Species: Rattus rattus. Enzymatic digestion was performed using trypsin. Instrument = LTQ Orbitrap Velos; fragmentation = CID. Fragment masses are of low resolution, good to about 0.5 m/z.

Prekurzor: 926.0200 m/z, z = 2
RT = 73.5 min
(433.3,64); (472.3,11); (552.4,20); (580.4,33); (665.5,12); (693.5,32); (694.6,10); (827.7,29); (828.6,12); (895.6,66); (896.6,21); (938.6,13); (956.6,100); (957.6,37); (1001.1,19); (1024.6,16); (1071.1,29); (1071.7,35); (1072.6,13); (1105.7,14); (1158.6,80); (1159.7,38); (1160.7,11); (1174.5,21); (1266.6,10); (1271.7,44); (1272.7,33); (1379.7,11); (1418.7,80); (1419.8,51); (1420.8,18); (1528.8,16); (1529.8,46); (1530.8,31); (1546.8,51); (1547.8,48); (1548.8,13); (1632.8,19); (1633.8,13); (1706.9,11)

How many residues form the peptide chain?
13 residues long.

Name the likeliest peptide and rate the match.
#1 (+304.21)-QFLSDEQNILALR	0.99

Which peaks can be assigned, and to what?
m/z 433.3: b1
m/z 472.3: y4
m/z 552.4: a2
m/z 580.4: b2
m/z 665.5: a3
m/z 693.5: b3
m/z 694.6: b3 M+1
m/z 827.7: y7
m/z 828.6: y7 M+1
m/z 895.6: b5
m/z 896.6: b5 M+1
m/z 938.6: y8-H2O
m/z 956.6: y8
m/z 957.6: y8 M+1
m/z 1024.6: b6
m/z 1071.7: y9
m/z 1072.6: y9 M+1
m/z 1158.6: y10
m/z 1159.7: y10 M+1
m/z 1266.6: b8
m/z 1271.7: y11
m/z 1272.7: y11 M+1
m/z 1379.7: b9
m/z 1418.7: y12
m/z 1419.8: y12 M+1

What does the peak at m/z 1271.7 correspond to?
m/z 1271.7 = y11; the last 11 residues (LSDEQNILALR), charge 1+.